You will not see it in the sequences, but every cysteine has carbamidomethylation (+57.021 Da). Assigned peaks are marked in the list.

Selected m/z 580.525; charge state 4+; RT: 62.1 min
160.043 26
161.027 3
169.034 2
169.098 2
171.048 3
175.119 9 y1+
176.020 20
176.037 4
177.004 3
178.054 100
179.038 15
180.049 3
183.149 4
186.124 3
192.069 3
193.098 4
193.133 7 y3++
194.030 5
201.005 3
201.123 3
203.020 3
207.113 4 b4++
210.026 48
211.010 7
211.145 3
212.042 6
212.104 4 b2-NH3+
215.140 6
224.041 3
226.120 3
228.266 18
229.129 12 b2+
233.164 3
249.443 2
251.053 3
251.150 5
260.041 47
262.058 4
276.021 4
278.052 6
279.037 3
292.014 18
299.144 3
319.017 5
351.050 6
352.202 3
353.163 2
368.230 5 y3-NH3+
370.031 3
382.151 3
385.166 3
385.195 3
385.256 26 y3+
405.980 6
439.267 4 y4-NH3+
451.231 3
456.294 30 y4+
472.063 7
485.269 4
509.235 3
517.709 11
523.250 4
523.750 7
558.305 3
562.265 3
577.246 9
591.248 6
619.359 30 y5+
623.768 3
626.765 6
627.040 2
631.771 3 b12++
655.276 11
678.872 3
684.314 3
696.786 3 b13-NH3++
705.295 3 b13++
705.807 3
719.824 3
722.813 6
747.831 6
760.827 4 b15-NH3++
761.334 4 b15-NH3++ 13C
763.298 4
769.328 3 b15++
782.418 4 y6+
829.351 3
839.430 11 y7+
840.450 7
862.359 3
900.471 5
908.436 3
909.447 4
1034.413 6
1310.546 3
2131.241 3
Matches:
  GK(carb)PSCHSGHVGDFAGYYAPIR (0.55)
  (carb)-GKPSCHSGHVGDFAGYYAPIR (0.20)
  something else (0.25)
The doubt is over which residue is modified.

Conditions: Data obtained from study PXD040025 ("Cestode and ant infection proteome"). This sample is of Temnothorax nylanderi origin. Digestion of the proteins employed trypsin. Instrument: Q Exactive HF; fragmentation: HCD.